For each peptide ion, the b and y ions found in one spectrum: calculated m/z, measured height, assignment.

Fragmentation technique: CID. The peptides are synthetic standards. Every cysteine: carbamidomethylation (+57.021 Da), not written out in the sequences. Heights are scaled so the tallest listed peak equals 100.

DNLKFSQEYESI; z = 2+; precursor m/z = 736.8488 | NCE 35
219.134 13 y2
230.077 6 b2
343.161 12 b3
348.177 9 y3
353.182 1 b6^2
417.211 1 b7^2
471.256 12 b4
481.733 2 b8^2
511.240 16 y4
563.264 9 b9^2
565.772 1 y9^2
618.325 19 b5
622.314 10 y10^2
627.786 45 b10^2
640.282 22 y5
671.302 100 b11^2
679.335 2 y11^2
705.357 24 b6
768.341 12 y6
833.415 39 b7
855.373 11 y7
962.458 57 b8
1002.441 28 y8
1125.521 50 b9
1130.536 14 y9
1243.620 4 y10
1254.564 88 b10
1341.596 5 b11
1357.663 1 y11

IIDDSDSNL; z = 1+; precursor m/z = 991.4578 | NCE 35
333.177 1 y3
342.202 2 b3
448.204 1 y4
457.229 5 b4
535.236 5 y5
544.261 11 b5
650.263 5 y6
659.288 26 b6
746.320 33 b7
765.290 18 y7
860.363 100 b8
878.374 6 y8

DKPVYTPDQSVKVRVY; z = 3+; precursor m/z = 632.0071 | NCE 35
182.081 1 y1
219.129 1 y3^2
244.129 2 b2
281.150 1 y2
302.160 1 b5^2
341.182 1 b3
382.245 1 y6^2
401.211 1 b7^2
425.761 1 y7^2
437.251 1 y3
440.250 1 b4
489.790 4 y8^2
522.753 1 b9^2
536.319 1 y4
547.304 1 y9^2
566.269 1 b10^2
595.830 6 y10^2
603.314 1 b5
646.354 4 y11^2
664.414 1 y5
704.361 1 b6
727.886 15 y12^2
763.482 1 y6
777.420 5 y13^2
801.414 1 b7
807.436 2 b14^2
825.946 100 y14^2
850.515 1 y7
856.970 3 b15^2
916.441 1 b8
978.573 1 y8
1044.500 1 b9
1093.600 1 y9
1131.532 1 b10
1190.653 2 y10
1230.600 1 b11
1291.700 1 y11
1454.764 1 y12
1457.763 1 b13

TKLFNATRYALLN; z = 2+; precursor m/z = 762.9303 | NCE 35
230.150 1 b2
246.145 1 y2
343.234 1 b3
359.229 1 y3
375.219 1 y6^2
430.266 1 y4
461.261 1 y8^2
490.302 2 b4
518.283 1 y9^2
583.819 9 b10^2
593.329 1 y5
640.362 60 b11^2
675.382 7 b6
696.904 100 b12^2
776.430 1 b7
850.478 4 y7
921.515 2 y8
932.531 6 b8
1035.558 4 y9
1095.595 2 b9
1166.632 8 b10
1182.627 6 y10
1279.716 8 b11
1295.711 5 y11
1392.800 1 b12